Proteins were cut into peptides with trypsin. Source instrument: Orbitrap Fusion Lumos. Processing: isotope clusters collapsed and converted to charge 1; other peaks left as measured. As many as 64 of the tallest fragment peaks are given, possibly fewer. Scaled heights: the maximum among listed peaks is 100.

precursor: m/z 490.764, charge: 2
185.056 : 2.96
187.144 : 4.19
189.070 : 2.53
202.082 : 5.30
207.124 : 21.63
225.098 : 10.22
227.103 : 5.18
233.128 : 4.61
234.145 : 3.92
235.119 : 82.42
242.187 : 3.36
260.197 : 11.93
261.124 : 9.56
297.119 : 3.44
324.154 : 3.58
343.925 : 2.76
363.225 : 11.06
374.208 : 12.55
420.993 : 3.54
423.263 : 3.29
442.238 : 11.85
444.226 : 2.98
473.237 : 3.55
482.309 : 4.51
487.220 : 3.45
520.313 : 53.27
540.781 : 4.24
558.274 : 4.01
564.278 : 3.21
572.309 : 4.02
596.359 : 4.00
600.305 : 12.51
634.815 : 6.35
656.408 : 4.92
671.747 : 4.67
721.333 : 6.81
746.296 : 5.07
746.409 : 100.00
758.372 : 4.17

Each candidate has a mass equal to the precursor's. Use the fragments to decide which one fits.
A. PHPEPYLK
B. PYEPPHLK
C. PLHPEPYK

A fits best. Ion matches (b and y): 8 for A, 5 for B and 1 for C.

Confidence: 99%
Explained peaks: 260.197 -> y2 +LK; 423.263 -> y3 +Y; 520.313 -> y4 +P; 746.409 -> y6 +PE; 442.238 -> y7(2+) +H; 235.119 -> b2 +PH; 558.274 -> b5 +PEP; 721.333 -> b6 +Y; 242.187 -> y2-H2O; 207.124 -> a2; 227.103 -> PE internal; 233.128 -> PY-CO internal; 261.124 -> PY internal; 324.154 -> PEP internal; 374.208 -> PYL internal; 487.220 -> PEPY internal; 600.305 -> PEPYL internal